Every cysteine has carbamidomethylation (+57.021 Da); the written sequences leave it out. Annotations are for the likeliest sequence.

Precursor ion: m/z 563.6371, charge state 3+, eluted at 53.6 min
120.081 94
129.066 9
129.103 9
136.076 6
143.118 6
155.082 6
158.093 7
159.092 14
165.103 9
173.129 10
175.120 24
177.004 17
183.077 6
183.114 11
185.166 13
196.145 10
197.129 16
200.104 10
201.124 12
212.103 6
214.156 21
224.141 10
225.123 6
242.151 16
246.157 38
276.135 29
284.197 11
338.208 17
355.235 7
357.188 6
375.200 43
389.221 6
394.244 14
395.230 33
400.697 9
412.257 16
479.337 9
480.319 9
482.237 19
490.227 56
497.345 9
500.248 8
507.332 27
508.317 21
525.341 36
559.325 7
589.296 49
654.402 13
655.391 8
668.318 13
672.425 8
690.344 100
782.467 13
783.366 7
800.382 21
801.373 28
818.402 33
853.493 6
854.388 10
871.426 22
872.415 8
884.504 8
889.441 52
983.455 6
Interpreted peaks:
y(1) 175.120
y(2) 246.157
y(3) 375.200
y(4) 490.227
y(5) 589.296
y(6) 690.344
y(7) 818.402
y(8) 889.441
b(2) 242.151
b(3) 355.235
b(4) 412.257
b(5) 525.341
y(1)-NH3 158.093
y(3)-H2O 357.188
y(7)-NH3 801.373
y(7)-H2O++ 400.697
y(8)-H2O 871.426
y(8)-NH3 872.415
y(9)-H2O++ 500.248
b(2)-H2O 224.141
b(2)-NH3 225.123
b(3)-NH3 338.208
b(4)-H2O 394.244
b(4)-NH3 395.230
b(5)-H2O 507.332
b(5)-NH3 508.317
b(6)-H2O 654.402
b(8)-H2O 853.493
a(2) 214.156
a(5) 497.345
int(TV-CO) 173.129
int(TV-H2O) 183.114
int(QA) 200.104
int(TV) 201.124
int(FQ) 276.135
int(LLG) 284.197
int(LFQ) 389.221
immonium F 120.081
Shortlist: {"QLLGLFQAQTVDEAR": "99%"}
Modified residues: none
Elemental formula: C74H121N21O24
Calculated monoisotopic mass: 1687.8893 Da
Precursor error: +0.1 ppm
Share of listed intensity explained: 78%
Backbone bonds with an ion: 12 of 14
Protein: NAD dependent epimerase/dehydratase (FUG_LOCUS170334, A0A4E9E6S6)
Species: Gibberella zeae
Order not shown by the fragments: Q1-L2, F6-Q7

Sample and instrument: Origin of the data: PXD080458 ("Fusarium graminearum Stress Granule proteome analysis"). Origin (species): Fusarium graminearum. Experimental condition: extract: stress granule-enriched fraction. The enzyme used for digestion was trypsin. Acquisition was done on Q Exactive.